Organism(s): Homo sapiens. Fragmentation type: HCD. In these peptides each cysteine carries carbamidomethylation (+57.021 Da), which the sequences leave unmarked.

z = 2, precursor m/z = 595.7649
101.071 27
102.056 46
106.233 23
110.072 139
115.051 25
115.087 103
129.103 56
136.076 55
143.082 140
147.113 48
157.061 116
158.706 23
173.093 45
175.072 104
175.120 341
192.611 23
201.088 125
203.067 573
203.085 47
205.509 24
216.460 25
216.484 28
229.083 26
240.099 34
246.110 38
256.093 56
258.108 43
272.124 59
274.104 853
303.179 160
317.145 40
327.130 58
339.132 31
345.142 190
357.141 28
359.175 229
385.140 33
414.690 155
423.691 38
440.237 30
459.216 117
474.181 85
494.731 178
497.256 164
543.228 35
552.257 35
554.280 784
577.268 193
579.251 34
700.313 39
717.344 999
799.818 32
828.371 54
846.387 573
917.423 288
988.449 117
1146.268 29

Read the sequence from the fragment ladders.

In neutral form, the 2+ precursor at m/z 595.7649 has a mass of 1189.515 Da.

In the y series, reading runs from the C-terminus and begins at water plus a proton (19.018):
y1 175.120: +156.102 = R
y2 303.179: +128.059 = Q
y3 440.237: +137.058 = H
y4 497.256: +57.019 = G
y5 554.280: +57.024 = G
y6 717.344: +163.064 = Y
y7 846.387: +129.043 = E
y8 917.423: +71.036 = A
y9 988.449: +71.026 = A
The last y ion falls 202.07 short of MH+, which corresponds to a gap that fits A + M, or D + S (order open)

The b series goes from the N-terminus, and its starting value is a proton (1.007):
b2 203.067: +202.060 = a gap that fits A + M, or D + S (order open)
b3 274.104: +71.037 = A
b4 345.142: +71.038 = A
b5 474.181: +129.039 = E

These singly charged ions give only part of the sequence: [202.060 Da]AAEYGGHQR.

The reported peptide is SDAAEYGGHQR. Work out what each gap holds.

202.060 = SD (calculated 202.059)
Total: 1189.511 Da calculated, 1189.515 Da from the precursor.

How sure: 99%
Fragment ions:
175.120: y1
303.179: y2
440.237: y3
497.256: y4
554.280: y5
717.344: y6
359.175: y6(2+)
846.387: y7
423.691: y7(2+)
917.423: y8
459.216: y8(2+)
988.449: y9
494.731: y9(2+)
552.257: y10(2+)
203.067: b2
274.104: b3
345.142: b4
474.181: b5
700.313: y6-NH3
828.371: y7-H2O
414.690: y7-H2O(2+)
256.093: b3-H2O
327.130: b4-H2O
175.072: a2
246.110: a3
317.145: a4
115.051: int GG
115.087: int AA-CO
143.082: int AA
173.093: int AE-CO
201.088: int AE
258.108: int DAA
272.124: int AAE
101.071: immonium Q
102.056: immonium E
110.072: immonium H
136.076: immonium Y